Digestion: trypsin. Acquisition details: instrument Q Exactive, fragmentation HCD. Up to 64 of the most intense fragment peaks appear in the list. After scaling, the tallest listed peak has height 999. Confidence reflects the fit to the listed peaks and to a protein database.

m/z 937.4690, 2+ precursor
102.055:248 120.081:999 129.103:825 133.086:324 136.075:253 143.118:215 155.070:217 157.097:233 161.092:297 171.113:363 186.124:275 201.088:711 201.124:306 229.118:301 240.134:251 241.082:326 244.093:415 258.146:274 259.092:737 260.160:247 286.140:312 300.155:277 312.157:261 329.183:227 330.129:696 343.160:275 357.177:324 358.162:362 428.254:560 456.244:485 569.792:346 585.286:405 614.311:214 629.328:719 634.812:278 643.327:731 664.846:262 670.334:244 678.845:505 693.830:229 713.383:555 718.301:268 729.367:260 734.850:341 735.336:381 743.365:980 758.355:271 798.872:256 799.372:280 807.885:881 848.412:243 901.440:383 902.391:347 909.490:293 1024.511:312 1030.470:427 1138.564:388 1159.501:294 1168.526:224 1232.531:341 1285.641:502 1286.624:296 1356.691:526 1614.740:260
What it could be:
  VGEGIEKPVDNFAEEVAA: 99%
PTMs: none | Chemical formula: C82H128N20O30 | Mass error: +6.9 ppm | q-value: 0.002 | Cleavage: one end was not made by the enzyme | Residues the ladder does not order: V1-G2, P8-N11
Explained peaks:
102.055 248 imm(E)
120.081 999 imm(F)
129.103 825 a2
133.086 324 unknown
136.075 253 unknown
143.118 215 GI-CO internal
155.070 217 unknown
157.097 233 b2
161.092 297 y2
171.113 363 GI internal
186.124 275 unknown
201.088 711 AE internal
201.124 306 EV-CO internal
229.118 301 EV internal
240.134 251 unknown
241.082 326 EE-H2O internal
244.093 415 GEG internal
258.146 274 a3
259.092 737 EE internal
260.160 247 y3
286.140 312 b3
300.155 277 EGI internal
312.157 261 PVD internal
329.183 227 unknown
330.129 696 AEE internal
343.160 275 b4
357.177 324 GEGI internal
358.162 362 EEV internal
428.254 560 unknown
456.244 485 b5
569.792 346 b11 2+
585.286 405 b6
614.311 214 unknown
629.328 719 unknown
634.812 278 b12-NH3 2+
643.327 731 b12 2+
664.846 262 unknown
670.334 244 b13-NH3 2+
678.845 505 b13 2+
693.830 229 unknown
713.383 555 b7
718.301 268 unknown
729.367 260 unknown
734.850 341 b14-NH3 2+
735.336 381 unknown
743.365 980 b14 2+
758.355 271 unknown
798.872 256 b15-H2O 2+
799.372 280 b15-NH3 2+
807.885 881 b15 2+
848.412 243 b16-H2O 2+
901.440 383 unknown
902.391 347 unknown
909.490 293 unknown
1024.511 312 unknown
1030.470 427 unknown
1138.564 388 b11
1159.501 294 unknown
1168.526 224 unknown
1232.531 341 unknown
1285.641 502 b12
1286.624 296 unknown
1356.691 526 b13
1614.740 260 unknown